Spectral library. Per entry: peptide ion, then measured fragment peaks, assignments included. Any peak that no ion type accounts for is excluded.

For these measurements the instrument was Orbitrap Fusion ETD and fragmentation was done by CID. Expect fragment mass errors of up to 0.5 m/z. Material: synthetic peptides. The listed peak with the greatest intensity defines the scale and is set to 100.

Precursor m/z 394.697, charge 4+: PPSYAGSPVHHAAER
MZ = 264.11, I = 25, ann = b3-18; MZ = 292.13, I = 47, ann = y5^2; MZ = 306.33, I = 54, ann = y8^3; MZ = 330.78, I = 13, ann = b7^2; MZ = 375.27, I = 8, ann = y3; MZ = 410.37, I = 7, ann = y7^2; MZ = 445.24, I = 20, ann = b4; MZ = 458.87, I = 100, ann = y8^2; MZ = 497.30, I = 93, ann = b10^2; MZ = 502.26, I = 7, ann = y9^2;
MZ = 516.19, I = 9, ann = b5; MZ = 530.70, I = 13, ann = y10^2; MZ = 573.25, I = 16, ann = b6; MZ = 574.25, I = 5, ann = b6 13C; MZ = 660.30, I = 8, ann = b7
Match probability: 0.99

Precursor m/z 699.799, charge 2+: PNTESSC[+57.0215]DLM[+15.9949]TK
MZ = 212.17, I = 7, ann = b2; MZ = 313.15, I = 8, ann = b3; MZ = 395.23, I = 8, ann = y3; MZ = 442.17, I = 9, ann = b4; MZ = 508.28, I = 17, ann = y4; MZ = 529.24, I = 7, ann = b5; MZ = 585.39, I = 11, ann = y10-18^2; MZ = 594.41, I = 12, ann = y10^2; MZ = 623.32, I = 7, ann = y5; MZ = 690.63, I = 100, ann = precursor-18^2;
MZ = 783.27, I = 12, ann = y6; MZ = 870.42, I = 22, ann = y7; MZ = 891.31, I = 19, ann = b8; MZ = 892.36, I = 7, ann = b8 13C; MZ = 957.39, I = 45, ann = y8; MZ = 958.42, I = 13, ann = y8 13C; MZ = 1069.50, I = 7, ann = y9-17; MZ = 1086.40, I = 13, ann = y9; MZ = 1087.51, I = 6, ann = y9 13C; MZ = 1123.49, I = 6, ann = a10;
MZ = 1187.42, I = 34, ann = y10; MZ = 1188.46, I = 14, ann = y10 13C
Match probability: 0.99

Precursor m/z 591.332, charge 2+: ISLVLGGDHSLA
MZ = 296.18, I = 15, ann = b3-18; MZ = 385.28, I = 17, ann = a4 or y8^2; MZ = 395.27, I = 14, ann = b4-18; MZ = 413.29, I = 33, ann = b4; MZ = 508.38, I = 22, ann = b5-18; MZ = 526.35, I = 44, ann = b5; MZ = 527.35, I = 17, ann = b5 13C; MZ = 546.97, I = 93, ann = b11^2; MZ = 565.35, I = 11, ann = b6-18; MZ = 582.48, I = 98, ann = precursor-18^2;
MZ = 599.23, I = 14, ann = y6; MZ = 656.30, I = 100, ann = y7; MZ = 657.31, I = 25, ann = y7 13C; MZ = 769.40, I = 66, ann = y8; MZ = 770.39, I = 24, ann = y8 13C; MZ = 868.43, I = 22, ann = y9; MZ = 979.51, I = 24, ann = b10; MZ = 980.46, I = 13, ann = b10 13C; MZ = 981.52, I = 12, ann = y10
Match probability: 0.99

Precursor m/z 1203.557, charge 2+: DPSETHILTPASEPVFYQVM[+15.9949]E
MZ = 394.15, I = 5, ann = y3; MZ = 522.21, I = 5, ann = y4; MZ = 685.32, I = 14, ann = y5; MZ = 780.31, I = 14, ann = b7; MZ = 832.35, I = 16, ann = y6; MZ = 833.35, I = 6, ann = y6 13C; MZ = 893.44, I = 38, ann = b8; MZ = 894.45, I = 14, ann = b8 13C; MZ = 976.48, I = 31, ann = b9-18; MZ = 977.50, I = 15, ann = b9-18 13C;
MZ = 994.44, I = 87, ann = b9; MZ = 995.44, I = 33, ann = b9 13C; MZ = 1028.46, I = 67, ann = y8; MZ = 1029.45, I = 31, ann = y8 13C; MZ = 1056.75, I = 31, ann = b19^2; MZ = 1097.74, I = 6, ann = y19^2; MZ = 1130.23, I = 27, ann = b20^2; MZ = 1139.61, I = 6, ann = y9-18; MZ = 1145.92, I = 6, ann = y20^2; MZ = 1157.50, I = 10, ann = y9;
MZ = 1158.64, I = 8, ann = y9 13C; MZ = 1162.51, I = 12, ann = b11; MZ = 1163.44, I = 9, ann = b11 13C; MZ = 1244.46, I = 7, ann = y10; MZ = 1249.58, I = 8, ann = b12; MZ = 1360.64, I = 10, ann = b13-18; MZ = 1361.58, I = 9, ann = b13-18 13C; MZ = 1378.58, I = 60, ann = b13; MZ = 1379.64, I = 28, ann = b13 13C; MZ = 1412.61, I = 100, ann = y12;
MZ = 1413.62, I = 62, ann = y12 13C; MZ = 1513.62, I = 31, ann = y13; MZ = 1514.61, I = 23, ann = y13 13C; MZ = 1574.76, I = 29, ann = b15; MZ = 1575.73, I = 18, ann = b15 13C; MZ = 1721.79, I = 22, ann = b16; MZ = 1884.77, I = 16, ann = b17; MZ = 1885.80, I = 14, ann = b17 13C
Match probability: 0.90